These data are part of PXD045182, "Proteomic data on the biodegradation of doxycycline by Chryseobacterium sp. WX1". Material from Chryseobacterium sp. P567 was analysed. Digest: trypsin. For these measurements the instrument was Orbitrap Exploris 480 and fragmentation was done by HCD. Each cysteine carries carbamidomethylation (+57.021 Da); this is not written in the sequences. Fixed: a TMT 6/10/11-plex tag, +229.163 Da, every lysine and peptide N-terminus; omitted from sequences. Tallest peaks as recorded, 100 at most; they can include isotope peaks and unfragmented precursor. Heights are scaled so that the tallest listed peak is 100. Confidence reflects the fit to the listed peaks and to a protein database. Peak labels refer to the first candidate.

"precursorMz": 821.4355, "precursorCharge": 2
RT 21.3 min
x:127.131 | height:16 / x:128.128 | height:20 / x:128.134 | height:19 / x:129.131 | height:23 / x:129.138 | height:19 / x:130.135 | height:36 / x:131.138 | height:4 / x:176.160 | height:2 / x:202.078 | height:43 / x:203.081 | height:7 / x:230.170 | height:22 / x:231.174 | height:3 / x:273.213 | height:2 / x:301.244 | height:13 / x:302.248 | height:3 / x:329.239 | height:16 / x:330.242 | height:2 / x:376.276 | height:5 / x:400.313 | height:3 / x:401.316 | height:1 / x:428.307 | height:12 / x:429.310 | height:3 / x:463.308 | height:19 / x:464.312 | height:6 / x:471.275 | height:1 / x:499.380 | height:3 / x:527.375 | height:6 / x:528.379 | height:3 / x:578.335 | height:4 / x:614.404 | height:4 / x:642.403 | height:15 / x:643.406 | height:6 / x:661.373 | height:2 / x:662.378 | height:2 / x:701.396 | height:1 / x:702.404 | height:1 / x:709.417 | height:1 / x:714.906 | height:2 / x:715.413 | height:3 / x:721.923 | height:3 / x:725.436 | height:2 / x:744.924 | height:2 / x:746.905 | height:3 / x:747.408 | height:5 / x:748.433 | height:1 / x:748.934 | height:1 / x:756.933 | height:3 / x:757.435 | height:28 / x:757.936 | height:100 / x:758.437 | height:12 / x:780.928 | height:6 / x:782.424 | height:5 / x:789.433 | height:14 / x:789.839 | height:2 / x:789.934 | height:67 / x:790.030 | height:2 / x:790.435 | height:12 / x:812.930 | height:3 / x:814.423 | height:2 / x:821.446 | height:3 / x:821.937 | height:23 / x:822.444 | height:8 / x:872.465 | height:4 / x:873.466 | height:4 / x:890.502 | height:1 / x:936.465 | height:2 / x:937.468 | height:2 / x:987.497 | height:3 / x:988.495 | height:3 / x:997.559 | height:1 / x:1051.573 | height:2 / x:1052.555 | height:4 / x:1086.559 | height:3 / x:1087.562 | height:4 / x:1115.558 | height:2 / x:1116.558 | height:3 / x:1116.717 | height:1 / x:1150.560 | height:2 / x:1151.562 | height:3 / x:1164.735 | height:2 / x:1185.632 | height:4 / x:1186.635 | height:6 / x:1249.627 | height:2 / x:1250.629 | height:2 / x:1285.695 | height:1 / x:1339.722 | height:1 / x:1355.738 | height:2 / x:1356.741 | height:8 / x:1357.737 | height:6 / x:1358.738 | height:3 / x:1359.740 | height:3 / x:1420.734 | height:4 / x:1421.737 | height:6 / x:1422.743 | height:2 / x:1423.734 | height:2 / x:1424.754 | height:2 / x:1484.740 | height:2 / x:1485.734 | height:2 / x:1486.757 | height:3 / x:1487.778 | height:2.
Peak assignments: reporter ion = 127.131, reporter ion = 128.128, reporter ion = 128.134, reporter ion = 129.131, reporter ion = 129.138, reporter ion = 130.135, reporter ion = 131.138, whole tag = 230.170, whole tag isotope = 231.174, a1 = 301.244, a1 isotope = 302.248, b1 = 329.239, b1 isotope = 330.242, y1 = 376.276, a2 = 400.313, a2 isotope = 401.316, b2 = 428.307, b2 isotope = 429.310, y2 = 463.308, y2 isotope = 464.312, a3 = 499.380, b3 = 527.375, b3 isotope = 528.379, y3 = 578.335, a4 = 614.404, b4 = 642.403, b4 isotope = 643.406, y4-64 = 661.373, y4-64 isotope = 662.378, b5-64 = 725.436, b5 = 789.433, y6-64 = 936.465, y6-64 isotope = 937.468, b8-64 = 1115.558, y8-64 = 1150.560, y9-64 = 1249.627, y9-64 isotope = 1250.629
Possible identities:
1) VVVDM[Oxidation]QM[Oxidation]DSK (near certain, 99%)
Theoretical neutral mass: 1640.8519 Da | Precursor error: +2.8 ppm | Intensity explained: 42% | Bonds covered: 8 of 9 | Residues the ladder does not order: Q6-M7